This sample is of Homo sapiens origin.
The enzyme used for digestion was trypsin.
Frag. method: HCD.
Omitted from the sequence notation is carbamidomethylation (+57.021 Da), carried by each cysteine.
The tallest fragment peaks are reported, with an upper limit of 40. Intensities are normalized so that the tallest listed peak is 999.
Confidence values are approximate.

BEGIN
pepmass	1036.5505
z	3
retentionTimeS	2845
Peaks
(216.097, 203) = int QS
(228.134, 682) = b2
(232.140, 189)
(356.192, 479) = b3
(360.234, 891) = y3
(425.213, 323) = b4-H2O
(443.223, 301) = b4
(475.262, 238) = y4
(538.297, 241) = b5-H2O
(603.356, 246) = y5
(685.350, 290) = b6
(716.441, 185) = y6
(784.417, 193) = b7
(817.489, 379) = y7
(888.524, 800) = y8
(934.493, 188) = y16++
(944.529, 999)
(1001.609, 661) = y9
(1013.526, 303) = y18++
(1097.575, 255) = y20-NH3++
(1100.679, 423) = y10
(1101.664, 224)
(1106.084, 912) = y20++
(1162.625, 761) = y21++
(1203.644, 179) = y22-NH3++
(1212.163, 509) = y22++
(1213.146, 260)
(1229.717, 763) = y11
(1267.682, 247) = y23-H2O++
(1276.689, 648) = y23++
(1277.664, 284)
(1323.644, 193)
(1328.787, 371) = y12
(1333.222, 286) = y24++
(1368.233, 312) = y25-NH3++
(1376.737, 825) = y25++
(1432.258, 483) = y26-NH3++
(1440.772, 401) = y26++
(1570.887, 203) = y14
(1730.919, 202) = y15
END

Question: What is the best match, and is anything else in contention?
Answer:
1) NIQSLEVIGKGTHCNQVEVIATLKDGRK (90%)

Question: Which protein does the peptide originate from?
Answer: Platelet basic protein (PPBP, P02775), residues 76 to 103.

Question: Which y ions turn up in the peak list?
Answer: y3, y4, y5, y6, y7, y8, y9, y10, y11, y12, y14, y15, y16, y18, y20, y21, y22, y23, y24, y25 and y26.

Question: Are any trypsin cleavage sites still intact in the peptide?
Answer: 3; cleavage was missed after K10, K24 and R27.